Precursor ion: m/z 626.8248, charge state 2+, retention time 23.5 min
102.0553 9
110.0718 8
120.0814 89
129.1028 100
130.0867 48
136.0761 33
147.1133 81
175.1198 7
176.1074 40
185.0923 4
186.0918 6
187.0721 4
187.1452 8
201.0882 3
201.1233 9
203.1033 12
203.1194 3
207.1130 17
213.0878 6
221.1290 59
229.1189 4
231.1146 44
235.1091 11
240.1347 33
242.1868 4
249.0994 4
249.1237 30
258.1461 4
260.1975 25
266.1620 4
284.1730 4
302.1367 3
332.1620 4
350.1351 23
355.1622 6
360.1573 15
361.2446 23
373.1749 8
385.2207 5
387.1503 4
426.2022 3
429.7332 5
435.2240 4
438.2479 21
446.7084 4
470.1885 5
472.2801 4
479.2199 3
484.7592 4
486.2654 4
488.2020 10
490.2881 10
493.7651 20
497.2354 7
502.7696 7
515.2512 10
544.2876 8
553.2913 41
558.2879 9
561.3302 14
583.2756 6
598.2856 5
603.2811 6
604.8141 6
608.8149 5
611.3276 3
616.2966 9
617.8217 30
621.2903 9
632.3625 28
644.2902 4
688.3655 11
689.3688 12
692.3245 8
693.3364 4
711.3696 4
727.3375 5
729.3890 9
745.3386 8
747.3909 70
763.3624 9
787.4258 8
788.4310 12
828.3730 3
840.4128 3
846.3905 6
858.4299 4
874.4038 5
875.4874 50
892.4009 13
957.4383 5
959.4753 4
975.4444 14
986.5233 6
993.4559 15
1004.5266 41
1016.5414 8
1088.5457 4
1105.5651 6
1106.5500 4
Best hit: FTEKDAAETIK, 0.99
Formula: C55H89N13O20; Calculated monoisotopic mass: 1251.6347 Da; Error: +0.3 ppm; Matched intensity: 71%; Backbone bonds with an ion: 10 of 10; Protein match: calcium/calmodulin-dependent protein kinase (FUG_LOCUS477335, A0A4E9EI19); Protein positions: 114-124; Protein's organism: Gibberella zeae; Measured neutral mass: 1251.635 Da
Matched peaks: y1-H2O (129.1028) | immonium F (120.0814) | y1 (147.1133) | y7 (747.3909) | a2 (221.1290) | y8 (875.4874) | y1-NH3 (130.0867) | b2-H2O (231.1146) | y10++ (553.2913) | y9 (1004.5266) | EK-H2O internal (240.1347) | b2 (249.1237) | precursor-H2O++ (617.8217) | y6 (632.3625) | y2 (260.1975) | y3 (361.2446) | y8++ (438.2479) | y9-H2O++ (493.7651) | b3-H2O (360.1573) | b9 (993.4559) | y5 (561.3302) | b9-H2O (975.4444) | b8 (892.4009) | y4 (490.2881) | y7-H2O (729.3890) | immonium E (102.0553) | b5 (621.2903) | b7 (763.3624) | b7-H2O++ (373.1749) | b6 (692.3245) | y9++ (502.7696) | b9++ (497.2354) | y10 (1105.5651) | b5-H2O (603.2811) | y9-H2O (986.5233) | y8-NH3++ (429.7332) | b8-H2O (874.4038) | DAAE internal (387.1503) | y4-H2O (472.2801) | y2-H2O (242.1868) | b10 (1106.5500) | b8++ (446.7084) | DA internal (187.0721) | EK internal (258.1461) | AE internal (201.0882) | AET internal (302.1367)

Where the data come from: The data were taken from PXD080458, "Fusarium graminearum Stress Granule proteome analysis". Sampled organism(s): Fusarium graminearum. Conditions of this sample: extract: stress granule-enriched fraction. Enzymatic digestion was performed using trypsin. The instrument in this experiment was Q Exactive.